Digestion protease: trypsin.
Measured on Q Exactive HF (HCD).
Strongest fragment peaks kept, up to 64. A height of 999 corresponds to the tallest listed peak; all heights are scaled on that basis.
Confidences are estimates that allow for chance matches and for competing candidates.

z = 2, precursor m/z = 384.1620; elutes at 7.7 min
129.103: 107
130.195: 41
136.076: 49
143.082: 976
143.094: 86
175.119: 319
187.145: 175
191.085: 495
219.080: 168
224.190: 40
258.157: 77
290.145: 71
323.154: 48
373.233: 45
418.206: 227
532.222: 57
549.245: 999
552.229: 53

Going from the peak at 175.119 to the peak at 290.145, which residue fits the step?
The gap amounts to 115.026; the matching residue is aspartate (D) at residue mass 115.027.

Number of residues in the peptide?
Peptide length = 7 residues.

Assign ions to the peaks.
y1 (175.119), y2 (290.145), y4 (418.206), y5 (549.245), b2 (219.080), y5-NH3 (532.222), a2 (191.085)

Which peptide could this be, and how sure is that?
MSMGADR, very likely, 95%

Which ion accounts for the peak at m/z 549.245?
For m/z 549.245, the assignment is y5: the last 5 residues (MGADR), charge 1+.

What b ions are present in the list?
b2.

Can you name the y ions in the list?
y1, y2, y4 and y5.